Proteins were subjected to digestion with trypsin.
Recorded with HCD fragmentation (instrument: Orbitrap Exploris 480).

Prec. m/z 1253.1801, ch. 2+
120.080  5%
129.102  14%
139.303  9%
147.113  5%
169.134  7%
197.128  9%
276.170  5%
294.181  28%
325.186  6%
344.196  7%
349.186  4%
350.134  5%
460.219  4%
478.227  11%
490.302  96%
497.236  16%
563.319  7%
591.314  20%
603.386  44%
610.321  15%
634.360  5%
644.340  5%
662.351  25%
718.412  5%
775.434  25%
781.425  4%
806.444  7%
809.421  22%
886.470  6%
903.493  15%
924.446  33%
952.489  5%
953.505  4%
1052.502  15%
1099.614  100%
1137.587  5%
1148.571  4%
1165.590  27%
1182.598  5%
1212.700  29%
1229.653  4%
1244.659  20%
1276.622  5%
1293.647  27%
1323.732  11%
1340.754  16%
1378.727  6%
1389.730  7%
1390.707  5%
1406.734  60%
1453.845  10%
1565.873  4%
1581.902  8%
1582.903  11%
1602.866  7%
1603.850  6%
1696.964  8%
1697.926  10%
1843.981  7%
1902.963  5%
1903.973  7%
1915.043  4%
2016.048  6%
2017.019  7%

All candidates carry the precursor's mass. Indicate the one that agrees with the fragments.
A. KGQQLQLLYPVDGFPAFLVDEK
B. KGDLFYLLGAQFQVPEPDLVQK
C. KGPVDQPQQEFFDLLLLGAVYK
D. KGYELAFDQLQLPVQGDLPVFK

D
b and y ions that find a matching peak: 1 for A, 3 for B, 1 for C and 27 for D.

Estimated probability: 0.99
Fragment ions: y1 = 147.11; y2 = 294.18; y4 = 490.30; y5 = 603.39; y6 = 718.41; y7 = 775.43; y8 = 903.49; y10 = 1099.61; y11 = 1212.70; y12 = 1340.75; y13 = 1453.85; y14 = 1581.90; y16 = 1843.98; y17 = 1915.04; b3 = 349.19; b4 = 478.23; b5 = 591.31; b6 = 662.35; b7 = 809.42; b8 = 924.45; b9 = 1052.50; b10 = 1165.59; b11 = 1293.65; b12 = 1406.73; b14 = 1602.87; b17 = 1902.96; b18 = 2016.05; y1-H2O = 129.10; y2-H2O = 276.17; y8-NH3 = 886.47; y12-NH3 = 1323.73; b4-H2O = 460.22; b6-H2O = 644.34; b10-NH3 = 1148.57; b11-NH3 = 1276.62; a5 = 563.32; a6 = 634.36; a7 = 781.43; a10 = 1137.59; a12 = 1378.73; parent-NH3^2 = 1244.66; internal PV-CO = 169.13; internal PV = 197.13; internal PVQ = 325.19; internal PVF = 344.20; internal GYE = 350.13; internal PVQGD = 497.24; internal PVQGDL = 610.32; immonium F = 120.08; y14 13C = 1582.90; b17 13C = 1903.97